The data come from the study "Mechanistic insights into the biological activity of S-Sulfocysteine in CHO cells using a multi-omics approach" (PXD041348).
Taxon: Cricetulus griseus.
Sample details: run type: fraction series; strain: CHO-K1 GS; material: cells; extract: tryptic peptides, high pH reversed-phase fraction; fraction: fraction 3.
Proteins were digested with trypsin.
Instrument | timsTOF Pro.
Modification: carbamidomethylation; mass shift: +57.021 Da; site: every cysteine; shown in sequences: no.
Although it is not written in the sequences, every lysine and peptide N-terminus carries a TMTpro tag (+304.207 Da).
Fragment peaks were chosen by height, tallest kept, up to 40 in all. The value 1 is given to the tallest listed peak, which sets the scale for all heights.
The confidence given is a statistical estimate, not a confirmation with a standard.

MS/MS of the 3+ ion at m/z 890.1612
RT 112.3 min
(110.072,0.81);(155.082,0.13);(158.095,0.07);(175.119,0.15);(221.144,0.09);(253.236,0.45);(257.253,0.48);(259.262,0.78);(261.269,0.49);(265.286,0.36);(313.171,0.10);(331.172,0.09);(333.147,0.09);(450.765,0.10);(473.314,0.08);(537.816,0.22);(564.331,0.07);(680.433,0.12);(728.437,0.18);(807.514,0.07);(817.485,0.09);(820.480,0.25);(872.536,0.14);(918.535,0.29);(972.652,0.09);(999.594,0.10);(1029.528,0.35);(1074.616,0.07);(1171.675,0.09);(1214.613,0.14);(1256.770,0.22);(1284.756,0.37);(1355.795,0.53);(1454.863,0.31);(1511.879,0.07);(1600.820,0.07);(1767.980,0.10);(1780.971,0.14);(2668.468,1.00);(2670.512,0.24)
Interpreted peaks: y_1 (175.119) | y_10 (1029.528) | y_12 (1214.613) | b_3 (680.433) | b_4 (817.485) | b_5 (918.535) | b_7 (1074.616) | b_7²⁺ (537.816) | b_8 (1171.675) | b_9 (1284.756) | b_10 (1355.795) | b_11 (1454.863) | b_12 (1511.879) | b_13²⁺ (820.480) | y_1-NH3 (158.095) | b_5-H2O²⁺ (450.765) | b_6-H2O (999.594) | a_9 (1256.770) | precursor (2668.468) | int(GP) (155.082) | Imm-H (110.072)
Assignment: YVIHTVGPIAVGQPSASQAAELR [very strong]
Formula: C113[13C]7H195N31[15N]2O35
Error: -1.9 ppm
Explained intensity: 57%
Backbone bonds with an ion: 11 of 22
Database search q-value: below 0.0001
Neutral mass: 2667.462 Da
Order not fixed by the main ion series: Y1-I3, V6-G7, P14-L22